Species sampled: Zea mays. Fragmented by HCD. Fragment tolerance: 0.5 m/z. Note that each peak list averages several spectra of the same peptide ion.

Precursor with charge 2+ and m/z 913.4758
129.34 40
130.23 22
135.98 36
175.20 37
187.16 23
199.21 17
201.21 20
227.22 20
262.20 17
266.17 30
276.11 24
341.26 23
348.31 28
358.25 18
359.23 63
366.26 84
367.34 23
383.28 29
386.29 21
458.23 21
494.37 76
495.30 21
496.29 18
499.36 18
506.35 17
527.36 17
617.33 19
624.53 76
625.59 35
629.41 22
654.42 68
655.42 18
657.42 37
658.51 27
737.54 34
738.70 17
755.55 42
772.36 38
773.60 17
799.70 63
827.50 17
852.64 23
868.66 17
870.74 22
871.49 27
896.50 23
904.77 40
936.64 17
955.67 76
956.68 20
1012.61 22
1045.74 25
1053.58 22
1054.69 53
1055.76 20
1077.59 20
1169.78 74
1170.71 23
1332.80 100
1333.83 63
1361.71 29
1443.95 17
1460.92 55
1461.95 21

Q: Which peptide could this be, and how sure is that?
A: DLHQYDVSITPVVPSR
How sure: almost certain

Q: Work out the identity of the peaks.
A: y1 = 175.20, y2 = 262.20, y3 = 359.23, y4 = 458.23, y6 = 654.42, y7 = 755.55, y8 = 868.66, y9 = 955.67, y10 = 1054.69, y11 = 1169.78, y12 = 1332.80, y13 = 1460.92, y14²⁺ = 799.70, b3 = 366.26, b4 = 494.37, b5 = 657.42, b6 = 772.36, b7 = 871.49, y3-H2O = 341.26, y7-H2O = 737.54, b3-H2O = 348.31, b9-H2O = 1053.58, a2 = 201.21, a5 = 629.41, precursor-H2O²⁺ = 904.77, Imm-Y = 135.98, b3 13C = 367.34, b4 13C = 495.30, y6 13C = 655.42, y7-H2O 13C = 738.70, y9 13C = 956.68, y10 13C = 1055.76, y11 13C = 1170.71, y12 13C = 1333.83, y13 13C = 1461.95

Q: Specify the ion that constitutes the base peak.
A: m/z 1332.80 represents y12, namely the last 12 residues (YDVSITPVVPSR), charge 1+.

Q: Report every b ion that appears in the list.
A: b3, b4, b5, b6 and b7.

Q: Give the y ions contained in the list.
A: y1, y2, y3, y4, y6, y7, y8, y9, y10, y11, y12, y13 and y14.